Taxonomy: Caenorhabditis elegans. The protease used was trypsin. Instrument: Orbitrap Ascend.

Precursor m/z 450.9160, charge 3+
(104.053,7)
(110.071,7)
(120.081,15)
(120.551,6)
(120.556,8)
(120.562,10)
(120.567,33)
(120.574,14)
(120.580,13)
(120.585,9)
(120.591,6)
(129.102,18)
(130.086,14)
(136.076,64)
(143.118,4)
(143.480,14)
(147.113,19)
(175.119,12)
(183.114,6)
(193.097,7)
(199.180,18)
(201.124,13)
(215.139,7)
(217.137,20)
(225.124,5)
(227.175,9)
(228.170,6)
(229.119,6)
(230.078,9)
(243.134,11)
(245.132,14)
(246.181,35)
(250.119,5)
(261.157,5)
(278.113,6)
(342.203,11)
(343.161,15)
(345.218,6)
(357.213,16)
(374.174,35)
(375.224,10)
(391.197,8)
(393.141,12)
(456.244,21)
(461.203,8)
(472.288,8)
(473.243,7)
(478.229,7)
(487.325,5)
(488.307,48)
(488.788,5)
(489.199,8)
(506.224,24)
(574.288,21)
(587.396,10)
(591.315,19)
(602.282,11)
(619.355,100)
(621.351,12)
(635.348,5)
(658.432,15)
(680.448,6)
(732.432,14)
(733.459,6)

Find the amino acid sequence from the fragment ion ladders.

Neutral mass 1349.726 Da (precursor m/z 450.9160, 3+).

y series, C-terminal residue first, counted from water plus a proton (19.018):
y1 147.113: +128.095 = K
y2 246.181: +99.068 = V
y3 375.224: +129.043 = E
y4 488.307: +113.083 = L/I
y6 732.432: +244.125 = a mass that would fit F + P, or L/I + M
Beyond the last y ion, up to the whole peptide (MH+): 618.30 = a gap, not read here

b ladder from the N-terminus, baseline proton = 1.007:
b2 227.175: +226.168 = maybe L/I + L/I
b3 342.203: +115.028 = D
b4 456.244: +114.041 = N

The complement of y 732.432 lies 163.06 from b 456.244: Y

These singly charged ions give only part of the sequence: [226.168]DNY[244.125]LEVK. L stands for leucine or isoleucine, which have the same mass.

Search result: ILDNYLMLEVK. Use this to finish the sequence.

The gap of 226.168 is IL, calculated 226.168.
The gap of 244.125 is LM, calculated 244.125.
The peptide's calculated mass is 1349.726 Da.

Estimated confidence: 99%
Peak assignments: 147.113 -> y1; 246.181 -> y2; 375.224 -> y3; 488.307 -> y4; 732.432 -> y6; 227.175 -> b2; 342.203 -> b3; 456.244 -> b4; 129.102 -> y1-H2O; 130.086 -> y1-NH3; 228.170 -> y2-H2O; 357.213 -> y3-H2O; 602.282 -> b5-NH3; 199.180 -> a2; 201.124 -> int(LD-CO); 215.139 -> int(LE-CO); 217.137 -> int(LM-CO); 225.124 -> int(LE-H2O); 229.119 -> int(LD); 230.078 -> int(DN); 243.134 -> int(LE); 245.132 -> int(LM); 250.119 -> int(NY-CO); 278.113 -> int(NY); 343.161 -> int(LDN); 374.174 -> int(MLE); 391.197 -> int(NYL); 393.141 -> int(DNY); 473.243 -> int(MLEV); 506.224 -> int(LDNY); 104.053 -> imm(M); 136.076 -> imm(Y)